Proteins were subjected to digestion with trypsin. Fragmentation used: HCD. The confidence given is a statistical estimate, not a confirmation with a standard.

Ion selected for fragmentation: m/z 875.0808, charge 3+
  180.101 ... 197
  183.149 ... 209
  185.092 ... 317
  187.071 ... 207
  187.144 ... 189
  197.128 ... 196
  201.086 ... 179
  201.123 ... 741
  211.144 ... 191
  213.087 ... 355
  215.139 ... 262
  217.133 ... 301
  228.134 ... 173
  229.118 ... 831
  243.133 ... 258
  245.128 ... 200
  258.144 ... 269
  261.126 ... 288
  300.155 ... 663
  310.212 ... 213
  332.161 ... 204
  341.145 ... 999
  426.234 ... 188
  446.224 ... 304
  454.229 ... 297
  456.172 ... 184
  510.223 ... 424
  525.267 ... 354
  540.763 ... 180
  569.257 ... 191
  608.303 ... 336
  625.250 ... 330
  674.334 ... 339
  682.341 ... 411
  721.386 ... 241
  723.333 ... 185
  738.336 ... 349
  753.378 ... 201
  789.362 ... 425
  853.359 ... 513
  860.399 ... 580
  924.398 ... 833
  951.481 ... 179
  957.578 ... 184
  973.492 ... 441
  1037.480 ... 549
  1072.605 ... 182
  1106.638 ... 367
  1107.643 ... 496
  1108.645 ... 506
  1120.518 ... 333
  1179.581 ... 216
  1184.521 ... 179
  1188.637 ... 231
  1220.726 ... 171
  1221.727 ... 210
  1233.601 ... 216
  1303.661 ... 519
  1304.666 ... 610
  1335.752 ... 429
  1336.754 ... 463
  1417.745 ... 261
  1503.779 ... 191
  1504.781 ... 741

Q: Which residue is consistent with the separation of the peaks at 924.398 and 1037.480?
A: A gap of 113.082 fits leucine or isoleucine (L/I), residue mass 113.084.

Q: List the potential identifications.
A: IDPAGDIATIETELM(+15.99)LADLDSM(+15.99)EK, probability 99%

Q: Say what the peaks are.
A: 341.145 internal DPAG, 924.398 y8+, 229.118 b2+, 201.123 a2+, 300.155 internal DIA, 860.399 y8-CH4SO+, 1037.480 y9+, 853.359 y7+, 789.362 y7-CH4SO+, 510.223 y4+, 682.341 b7+, 525.267 internal PAGDIA, 738.336 y6+, 674.334 y6-CH4SO+, 1120.518 y10-CH4SO+, 625.250 y5+, 446.224 y4-CH4SO+, 454.229 b5+, 258.144 y2-H2O+, 1179.581 b12-H2O+, 1233.601 y11-CH4SO+, 332.161 internal M(+15.99)LA, 753.378 b8+, 569.257 b6+, 426.234 a5+, 1184.521 y10+